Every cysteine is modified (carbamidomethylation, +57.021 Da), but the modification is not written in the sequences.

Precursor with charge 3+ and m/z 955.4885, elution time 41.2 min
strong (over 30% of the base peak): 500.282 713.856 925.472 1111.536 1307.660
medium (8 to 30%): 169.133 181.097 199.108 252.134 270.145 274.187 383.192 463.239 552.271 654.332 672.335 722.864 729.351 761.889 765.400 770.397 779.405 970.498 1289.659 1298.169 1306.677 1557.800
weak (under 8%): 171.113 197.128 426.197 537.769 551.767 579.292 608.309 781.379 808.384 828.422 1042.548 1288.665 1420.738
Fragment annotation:
274.187  y2
500.282  y4
672.335  y6
729.351  y7
828.422  y8
925.472  y9
463.239  y9++
1111.536  y11
1307.660  y13
654.332  y13++
1420.738  y14
1042.548  y21++
1298.169  y26++
199.108  b2
270.145  b3
781.379  b8
551.767  b11++
608.309  b12++
722.864  b15++
1557.800  b16
779.405  b16++
970.498  b20++
1289.659  y13-H2O
181.097  b2-H2O
252.134  b3-H2O
713.856  b15-H2O++
770.397  b16-H2O++
171.113  a2
169.133  int(PV-CO)
197.128  int(PV)
383.192  int(PVGQ[Deamidated])
426.197  int(PVGGD)
Sequence: PTAPNAQTPSHLGATLPVGQ[Deamidated]PVGGDPEVR, probability 0.99
Chemical formula: C124H198N36O42
Precursor mass error: -1.0 ppm
Observed mass: 2863.444 Da

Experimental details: The sample comes from Homo sapiens. Enzyme: trypsin. Dissociation method: HCD.